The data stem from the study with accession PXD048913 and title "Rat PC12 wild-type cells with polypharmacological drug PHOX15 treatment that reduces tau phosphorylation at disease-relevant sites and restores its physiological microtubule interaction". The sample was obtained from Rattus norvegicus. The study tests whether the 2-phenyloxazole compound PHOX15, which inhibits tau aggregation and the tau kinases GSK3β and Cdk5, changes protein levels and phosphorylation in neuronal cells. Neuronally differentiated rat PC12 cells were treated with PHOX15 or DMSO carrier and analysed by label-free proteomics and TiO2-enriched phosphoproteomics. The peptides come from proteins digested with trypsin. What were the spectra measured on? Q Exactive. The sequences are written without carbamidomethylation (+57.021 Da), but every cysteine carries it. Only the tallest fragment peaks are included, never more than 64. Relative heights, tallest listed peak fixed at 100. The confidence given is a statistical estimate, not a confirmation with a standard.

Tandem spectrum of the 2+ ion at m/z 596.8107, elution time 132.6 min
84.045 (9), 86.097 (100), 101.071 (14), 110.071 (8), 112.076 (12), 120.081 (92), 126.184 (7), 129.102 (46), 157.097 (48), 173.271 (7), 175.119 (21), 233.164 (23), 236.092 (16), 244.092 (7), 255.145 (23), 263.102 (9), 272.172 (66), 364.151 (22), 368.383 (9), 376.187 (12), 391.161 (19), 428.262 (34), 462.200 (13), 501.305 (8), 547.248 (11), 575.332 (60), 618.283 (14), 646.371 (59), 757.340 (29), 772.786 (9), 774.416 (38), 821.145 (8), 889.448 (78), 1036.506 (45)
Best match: (carb)-LFDQAFGVPR
Probability correct: 90%
Competing matches: none close
PTMs: carbamylation on the N-terminus; Explained intensity: 83%; From protein: Heat shock protein beta-1 (Hspb1, P42930); Species: Rattus norvegicus; Neutral mass: 1191.607 Da; Order not shown by the fragments: G7-V8
Annotated peaks: 84.045: Imm-Q-NH3; 86.097: Imm-L/I; 101.071: Imm-Q; 120.081: Imm-F; 129.102: a1; 157.097: b1; 175.119: y1; 244.092: int DQ; 255.145: y2-NH3; 263.102: int FD; 272.172: y2; 391.161: int FDQ; 428.262: y4; 462.200: int FDQA; 547.248: b4; 575.332: y5; 618.283: b5; 646.371: y6; 774.416: y7; 889.448: y8; 1036.506: y9